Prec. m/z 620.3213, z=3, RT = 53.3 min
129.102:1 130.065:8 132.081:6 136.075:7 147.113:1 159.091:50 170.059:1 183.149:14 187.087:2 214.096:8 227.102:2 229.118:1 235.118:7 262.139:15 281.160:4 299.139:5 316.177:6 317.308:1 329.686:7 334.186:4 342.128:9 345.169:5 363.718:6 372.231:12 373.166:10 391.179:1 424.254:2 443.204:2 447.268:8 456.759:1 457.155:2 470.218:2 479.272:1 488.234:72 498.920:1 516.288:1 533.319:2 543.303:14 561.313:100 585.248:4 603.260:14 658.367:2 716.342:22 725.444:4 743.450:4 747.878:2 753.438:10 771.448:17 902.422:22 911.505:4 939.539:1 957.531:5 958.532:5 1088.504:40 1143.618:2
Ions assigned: 147.113 -> y1; 262.139 -> y2; 391.179 -> y3; 488.234 -> y4; 603.260 -> y5; 716.342 -> y6; 902.422 -> y7; 1088.504 -> y8; 235.118 -> b2; 334.186 -> b3; 447.268 -> b4; 561.313 -> b5; 281.160 -> b5(2+); 658.367 -> b6; 329.686 -> b6(2+); 771.448 -> b7; 957.531 -> b8; 479.272 -> b8(2+); 129.102 -> y1-H2O; 187.087 -> y3-H2O(2+); 470.218 -> y4-H2O; 585.248 -> y5-H2O; 443.204 -> y7-NH3(2+); 316.177 -> b3-H2O; 543.303 -> b5-H2O; 753.438 -> b7-H2O; 533.319 -> a5; 743.450 -> a7; 227.102 -> PE internal; 229.118 -> ID internal; 342.128 -> DPE internal; 345.169 -> WW-CO internal; 373.166 -> WW internal; 424.254 -> PVIN internal; 457.155 -> DPED internal; 159.091 -> W immonium; 958.532 -> b8 isotope
Top hit: HPVINPIWWIDPEDK
ID confidence: 99%
Close rivals: nothing close
Formula: C89H127N21O23 | Mass error: +0.4 ppm | Explained intensity: 85% | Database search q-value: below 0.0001 | Protein's organism: Nezara viridula | Measured neutral mass: 1857.942 Da

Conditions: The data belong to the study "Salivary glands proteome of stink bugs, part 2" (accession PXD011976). The sample was prepared from Nezara viridula. Conditions of this sample: material: salivary glands; sex and stage: mature female; extract: soluble protein extract, trypsin digest. Digestion enzyme: trypsin. The measurements were made on Q Exactive Plus.